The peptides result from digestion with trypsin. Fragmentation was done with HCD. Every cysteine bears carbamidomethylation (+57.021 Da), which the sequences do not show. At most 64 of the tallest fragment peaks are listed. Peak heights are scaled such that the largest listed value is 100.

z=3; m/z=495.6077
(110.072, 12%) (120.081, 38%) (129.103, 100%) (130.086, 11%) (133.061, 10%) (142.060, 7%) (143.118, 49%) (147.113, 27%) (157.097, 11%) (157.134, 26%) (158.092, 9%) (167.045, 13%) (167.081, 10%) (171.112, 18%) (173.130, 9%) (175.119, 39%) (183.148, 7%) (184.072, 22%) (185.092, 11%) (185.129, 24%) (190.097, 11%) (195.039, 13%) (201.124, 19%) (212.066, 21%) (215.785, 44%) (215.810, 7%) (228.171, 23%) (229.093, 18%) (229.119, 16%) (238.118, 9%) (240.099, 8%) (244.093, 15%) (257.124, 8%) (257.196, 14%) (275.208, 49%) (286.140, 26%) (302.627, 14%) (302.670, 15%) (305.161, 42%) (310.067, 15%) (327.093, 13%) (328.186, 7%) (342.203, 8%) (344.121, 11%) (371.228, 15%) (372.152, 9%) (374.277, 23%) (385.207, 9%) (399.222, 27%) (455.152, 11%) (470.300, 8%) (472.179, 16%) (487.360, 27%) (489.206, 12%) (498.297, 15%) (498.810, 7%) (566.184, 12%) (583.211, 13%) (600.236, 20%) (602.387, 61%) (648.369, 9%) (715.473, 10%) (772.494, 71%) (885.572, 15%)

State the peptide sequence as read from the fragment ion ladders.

The precursor has m/z 495.6077 and charge 3+, which gives a neutral mass of 1483.801 Da.

y series (read from the C-terminus; start 19.018, water plus a proton):
y1 147.113: +128.095 = K
y2 275.208: +128.095 = K
y3 374.277: +99.069 = V
y4 487.360: +113.083 = L/I
y5 602.387: +115.027 = D
y6 715.473: +113.086 = L/I
y7 772.494: +57.021 = G
y8 885.572: +113.078 = L/I
Subtract the last y ion from the whole peptide (MH+): 599.24 = a gap, not read here

b ladder (N-terminus first), start = proton (1.007):
b2 229.093: +228.086 = a gap consistent with M + P, or N + N
b3 344.121: +115.028 = D
b4 472.179: +128.058 = Q
b5 600.236: +128.057 = Q

These singly charged ions give only part of the sequence: [gap 228.086]DQQLGLDLVKK. L = Leu or Ile.

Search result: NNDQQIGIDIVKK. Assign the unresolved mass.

228.086: NN, 228.086 by calculation
The peptide's calculated mass is 1483.799 Da.

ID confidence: 99%
Marked peaks: 129.103 -> y1-H2O, 130.086 -> y1-NH3, 147.113 -> y1, 212.066 -> b2-NH3, 229.093 -> b2, 257.196 -> y2-H2O, 275.208 -> y2, 286.140 -> internal GID, 327.093 -> b3-NH3, 328.186 -> internal DIV, 342.203 -> internal IDI, 344.121 -> b3, 372.152 -> internal DQQ, 374.277 -> y3, 399.222 -> internal IGID, 455.152 -> b4-NH3, 472.179 -> b4, 487.360 -> y4, 498.810 -> y9-NH3^2, 583.211 -> b5-NH3, 600.236 -> b5, 602.387 -> y5, 715.473 -> y6, 772.494 -> y7, 885.572 -> y8